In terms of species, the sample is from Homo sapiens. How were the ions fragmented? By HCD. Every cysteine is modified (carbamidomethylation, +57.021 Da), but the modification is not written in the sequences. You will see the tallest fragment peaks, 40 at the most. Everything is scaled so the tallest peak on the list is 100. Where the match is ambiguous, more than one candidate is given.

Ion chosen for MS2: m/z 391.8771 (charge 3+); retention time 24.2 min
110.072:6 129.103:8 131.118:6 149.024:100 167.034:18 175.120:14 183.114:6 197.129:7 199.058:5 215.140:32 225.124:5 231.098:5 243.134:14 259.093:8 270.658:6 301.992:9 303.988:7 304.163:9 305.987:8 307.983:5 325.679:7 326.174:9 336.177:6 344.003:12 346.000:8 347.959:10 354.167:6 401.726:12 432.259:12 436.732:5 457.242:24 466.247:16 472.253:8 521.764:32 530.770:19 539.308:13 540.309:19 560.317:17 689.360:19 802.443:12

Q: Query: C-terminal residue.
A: It is arginine (R).

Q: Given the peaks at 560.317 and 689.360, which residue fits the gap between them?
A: The peaks are 129.043 apart, matching glutamate (E) with residue mass 129.043.

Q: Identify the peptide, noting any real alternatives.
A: LQ(deam)ELEQEKR
Estimated confidence: confident, 99%

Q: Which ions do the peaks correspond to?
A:
175.12 → y1
215.14 → a2
225.12 → b2-H2O
231.10 → internal Q(deam)E-CO
243.13 → b2
259.09 → internal Q(deam)E
336.18 → y5-H2O^2+
354.17 → b3-H2O
401.73 → y6^2+
432.26 → y3
457.24 → y7-H2O^2+
466.25 → y7^2+
521.76 → y8-H2O^2+
530.77 → y8^2+
560.32 → y4
689.36 → y5
802.44 → y6